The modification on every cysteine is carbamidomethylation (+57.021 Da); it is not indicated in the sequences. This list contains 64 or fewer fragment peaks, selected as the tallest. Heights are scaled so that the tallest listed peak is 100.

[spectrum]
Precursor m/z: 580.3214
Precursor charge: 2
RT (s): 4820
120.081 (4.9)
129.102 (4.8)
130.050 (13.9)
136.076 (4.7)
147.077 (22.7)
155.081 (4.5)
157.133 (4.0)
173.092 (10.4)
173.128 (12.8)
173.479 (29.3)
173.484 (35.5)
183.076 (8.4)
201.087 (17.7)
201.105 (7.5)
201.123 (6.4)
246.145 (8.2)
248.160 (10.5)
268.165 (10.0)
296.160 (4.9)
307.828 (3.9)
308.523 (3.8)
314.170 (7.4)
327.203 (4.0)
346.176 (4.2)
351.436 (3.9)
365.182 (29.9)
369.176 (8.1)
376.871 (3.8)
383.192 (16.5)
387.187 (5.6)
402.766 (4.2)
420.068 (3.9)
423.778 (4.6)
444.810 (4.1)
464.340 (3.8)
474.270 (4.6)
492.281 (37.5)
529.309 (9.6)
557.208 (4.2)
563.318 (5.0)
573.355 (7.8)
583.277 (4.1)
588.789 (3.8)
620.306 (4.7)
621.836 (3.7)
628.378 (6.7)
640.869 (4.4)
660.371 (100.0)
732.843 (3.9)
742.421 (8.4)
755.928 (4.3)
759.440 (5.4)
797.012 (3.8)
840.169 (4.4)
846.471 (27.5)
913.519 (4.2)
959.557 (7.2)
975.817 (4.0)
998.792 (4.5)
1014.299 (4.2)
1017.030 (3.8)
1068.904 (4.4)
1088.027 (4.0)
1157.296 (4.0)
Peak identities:
248.160: y2 +TK
492.281: y4 +PF
563.318: y5 +A
660.371: y6 +P
759.440: y7 +V
846.471: y8 +S
959.557: y9 +I
201.087: b2 +EA
314.170: b3 +I
129.102: y1-H2O
474.270: y4-H2O
183.076: b2-H2O
296.160: b3-H2O
383.192: b4-H2O
173.092: a2
173.128: internal-IS-CO
201.123: internal-IS
268.165: internal-VPA
346.176: internal-PFT
120.081: imm F
ID: EAISVPAPFTK (very high, 99%)
Elemental formula: C54H86N12O16
Calculated mass: 1158.6285 Da
Cleavages seen: 7 of 10
Protein match: 20 kDa chaperonin, chloroplastic (CHLRE_12g505850v5, A8IJY7)
Residues: 27-37
Taxon: Chlamydomonas reinhardtii
Peptide ends: one end was not made by the enzyme

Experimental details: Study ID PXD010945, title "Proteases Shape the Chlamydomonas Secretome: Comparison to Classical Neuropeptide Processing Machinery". Organism(s): Chlamydomonas reinhardtii. Sample conditions: material: soluble secretome of mating gametes; extract: SDS-PAGE gel slice, tryptic digest. The protein sample was treated with trypsin for digestion. Spectra were recorded on Orbitrap Fusion using HCD fragmentation.